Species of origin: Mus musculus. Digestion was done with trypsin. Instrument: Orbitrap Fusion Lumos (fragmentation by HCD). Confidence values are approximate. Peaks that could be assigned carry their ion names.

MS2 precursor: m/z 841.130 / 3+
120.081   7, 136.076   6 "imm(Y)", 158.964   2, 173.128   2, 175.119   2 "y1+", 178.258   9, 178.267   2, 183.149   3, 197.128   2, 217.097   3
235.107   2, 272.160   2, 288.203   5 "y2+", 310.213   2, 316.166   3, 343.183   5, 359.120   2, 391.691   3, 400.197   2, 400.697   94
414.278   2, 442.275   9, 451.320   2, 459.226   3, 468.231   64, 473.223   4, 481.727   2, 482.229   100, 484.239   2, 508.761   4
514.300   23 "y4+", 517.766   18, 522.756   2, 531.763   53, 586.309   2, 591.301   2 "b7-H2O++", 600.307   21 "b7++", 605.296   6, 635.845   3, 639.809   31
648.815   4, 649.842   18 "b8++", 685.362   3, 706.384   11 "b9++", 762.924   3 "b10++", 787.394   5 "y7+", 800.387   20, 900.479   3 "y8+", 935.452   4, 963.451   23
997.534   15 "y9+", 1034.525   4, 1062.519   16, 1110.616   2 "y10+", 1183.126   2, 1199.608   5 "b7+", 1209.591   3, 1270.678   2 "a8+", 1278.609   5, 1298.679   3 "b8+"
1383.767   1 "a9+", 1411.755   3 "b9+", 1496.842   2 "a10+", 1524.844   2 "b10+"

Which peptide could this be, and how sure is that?
[TMTpro]-MRDSYIEVLLPLGTDPELR (0.99)

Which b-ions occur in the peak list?
b7, b8, b9 and b10.